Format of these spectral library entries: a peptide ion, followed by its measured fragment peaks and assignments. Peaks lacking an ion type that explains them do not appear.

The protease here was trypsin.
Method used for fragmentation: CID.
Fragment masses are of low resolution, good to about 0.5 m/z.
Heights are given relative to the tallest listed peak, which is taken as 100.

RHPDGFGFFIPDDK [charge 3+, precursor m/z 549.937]
262.19 , 14 y2; 294.18 , 11 b2; 355.64 , 8 b6++; 375.42 , 7 b7-H2O++; 384.28 , 39 b7++; 456.23 , 5 y4-H2O; 457.90 , 100 b8++; 474.21 , 87 y4; 475.20 , 18 y4 isotope; 563.28 , 9 b5
569.33 , 5 y5-H2O; 578.88 , 10 b10-H2O++; 587.53 , 85 y5 or b10++; 677.99 , 24 y12++; 694.10 , 23 b12++; 710.50 , 54 b6; 711.40 , 11 b6 isotope; 734.33 , 77 y6; 735.36 , 26 y6 isotope; 767.39 , 24 b7
768.34 , 14 b7 isotope; 881.38 , 13 y7; 914.49 , 14 b8; 915.40 , 7 b8 isotope; 938.52 , 13 y8; 939.46 , 6 y8 isotope; 1061.47 , 8 b9; 1062.52 , 5 b9 isotope
Estimated probability: 99%